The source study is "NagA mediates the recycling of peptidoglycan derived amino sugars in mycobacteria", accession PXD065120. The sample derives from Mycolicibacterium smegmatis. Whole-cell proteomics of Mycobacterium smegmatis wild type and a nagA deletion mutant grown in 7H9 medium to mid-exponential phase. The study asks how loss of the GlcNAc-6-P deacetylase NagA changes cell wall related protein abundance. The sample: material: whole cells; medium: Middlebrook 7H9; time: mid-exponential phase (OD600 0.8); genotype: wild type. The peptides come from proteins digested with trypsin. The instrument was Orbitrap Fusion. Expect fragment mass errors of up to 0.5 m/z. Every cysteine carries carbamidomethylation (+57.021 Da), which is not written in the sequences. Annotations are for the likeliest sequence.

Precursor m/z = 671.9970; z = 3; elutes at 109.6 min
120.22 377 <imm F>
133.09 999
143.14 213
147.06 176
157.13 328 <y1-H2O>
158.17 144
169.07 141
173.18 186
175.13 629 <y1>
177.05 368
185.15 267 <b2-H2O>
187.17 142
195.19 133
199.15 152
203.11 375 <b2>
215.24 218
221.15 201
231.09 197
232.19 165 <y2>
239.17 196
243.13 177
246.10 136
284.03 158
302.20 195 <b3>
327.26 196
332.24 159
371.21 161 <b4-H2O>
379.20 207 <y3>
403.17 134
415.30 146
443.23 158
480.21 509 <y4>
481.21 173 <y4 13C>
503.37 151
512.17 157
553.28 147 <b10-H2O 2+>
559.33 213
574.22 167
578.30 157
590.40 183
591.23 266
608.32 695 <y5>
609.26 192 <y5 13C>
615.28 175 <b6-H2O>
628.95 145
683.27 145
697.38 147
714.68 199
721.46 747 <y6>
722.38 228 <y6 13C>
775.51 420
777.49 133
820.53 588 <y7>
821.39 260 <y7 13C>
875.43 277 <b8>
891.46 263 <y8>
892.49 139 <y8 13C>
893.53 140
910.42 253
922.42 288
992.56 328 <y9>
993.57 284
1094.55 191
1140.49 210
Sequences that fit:
* SDVSDEELFTAVLQTFGR | 99%
Formula: C88H136N22O32
Mass error: +0.0 ppm
Neutral mass: 2012.969 Da
Order not fixed by the main ion series: S1-D2, S4-L8